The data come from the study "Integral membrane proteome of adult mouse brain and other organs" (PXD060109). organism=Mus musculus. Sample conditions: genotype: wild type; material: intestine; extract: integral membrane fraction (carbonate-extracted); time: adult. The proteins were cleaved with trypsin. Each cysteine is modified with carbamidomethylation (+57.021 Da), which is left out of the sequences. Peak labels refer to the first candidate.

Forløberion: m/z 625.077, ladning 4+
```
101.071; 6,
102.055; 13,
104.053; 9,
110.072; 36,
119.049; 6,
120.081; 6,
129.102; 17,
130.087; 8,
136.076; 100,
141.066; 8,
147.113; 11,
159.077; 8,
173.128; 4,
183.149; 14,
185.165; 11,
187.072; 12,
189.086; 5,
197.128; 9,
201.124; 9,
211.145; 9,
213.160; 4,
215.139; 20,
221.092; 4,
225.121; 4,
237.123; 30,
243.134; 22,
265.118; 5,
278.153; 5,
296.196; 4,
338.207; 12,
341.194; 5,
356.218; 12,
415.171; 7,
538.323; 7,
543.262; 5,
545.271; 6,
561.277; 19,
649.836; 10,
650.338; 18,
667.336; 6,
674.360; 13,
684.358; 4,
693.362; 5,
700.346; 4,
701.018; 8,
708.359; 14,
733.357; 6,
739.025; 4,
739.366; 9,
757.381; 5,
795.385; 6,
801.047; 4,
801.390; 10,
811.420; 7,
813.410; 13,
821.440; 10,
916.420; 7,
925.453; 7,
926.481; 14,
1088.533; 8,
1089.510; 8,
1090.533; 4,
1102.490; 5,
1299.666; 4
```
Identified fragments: 147.113 (y1), 278.153 (y2), 708.359 (y6), 821.440 (y7), 813.410 (b7), 693.362 (b12^2), 129.102 (y1-H2O), 130.087 (y1-NH3), 684.358 (b12-H2O^2), 338.207 (int(LLE-H2O)), 356.218 (int(LLE)), 101.071 (imm. Q), 102.055 (imm. E), 104.053 (imm. M), 136.076 (imm. Y)
ID: RLLEGEDIKTTEYQLSTLEMK [high]
Monoisotopic mass: 2496.2782 Da | Bonds covered: 6 of 20 | Neutral mass: 2496.279 Da